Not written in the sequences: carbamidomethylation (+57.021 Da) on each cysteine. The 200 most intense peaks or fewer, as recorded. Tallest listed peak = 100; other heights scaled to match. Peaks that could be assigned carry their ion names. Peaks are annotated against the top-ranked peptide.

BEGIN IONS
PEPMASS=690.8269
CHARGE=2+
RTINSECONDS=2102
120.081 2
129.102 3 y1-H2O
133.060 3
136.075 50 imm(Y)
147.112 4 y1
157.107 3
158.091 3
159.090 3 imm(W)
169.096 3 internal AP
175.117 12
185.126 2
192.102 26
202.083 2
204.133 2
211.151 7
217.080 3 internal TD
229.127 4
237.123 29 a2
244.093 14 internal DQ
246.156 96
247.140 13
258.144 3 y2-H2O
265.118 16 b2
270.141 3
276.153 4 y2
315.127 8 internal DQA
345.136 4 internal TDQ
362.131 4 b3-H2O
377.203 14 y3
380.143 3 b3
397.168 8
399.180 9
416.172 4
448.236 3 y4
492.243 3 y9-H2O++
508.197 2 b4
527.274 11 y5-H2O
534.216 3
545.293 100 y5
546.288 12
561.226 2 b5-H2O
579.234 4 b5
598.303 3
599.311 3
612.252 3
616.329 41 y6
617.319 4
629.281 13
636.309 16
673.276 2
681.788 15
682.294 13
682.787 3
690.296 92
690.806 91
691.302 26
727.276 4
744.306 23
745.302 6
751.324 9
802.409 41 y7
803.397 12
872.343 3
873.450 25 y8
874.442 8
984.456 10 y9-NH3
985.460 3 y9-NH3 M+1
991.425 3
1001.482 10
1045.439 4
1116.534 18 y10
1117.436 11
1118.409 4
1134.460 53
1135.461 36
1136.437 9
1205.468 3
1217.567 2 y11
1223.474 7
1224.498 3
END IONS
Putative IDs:
* YTDQAWAPATEK - confident
Formula: C62H89N15O21; Calculated mass: 1379.6357 Da; Mass error: +2.5 ppm; Matched intensity: 38%; Backbone bonds with an ion: 11 of 11; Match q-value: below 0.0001; Protein match: Ribonucleoside-diphosphate reductase (nrdE, Q577C8); Position in protein: 536-547; Order taken from the database: none
Likely co-fragmented peptide: RGNWDDQFDAR (2+, m/z 690.31): y1 175.117, y2 246.156, b5 629.281, y5 636.309, b6 744.306, b9 1134.460

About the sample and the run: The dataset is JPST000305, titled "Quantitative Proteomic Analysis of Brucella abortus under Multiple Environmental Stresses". The sample material stems from Brucella abortus. Cleaved with trypsin. The data come from Q Exactive.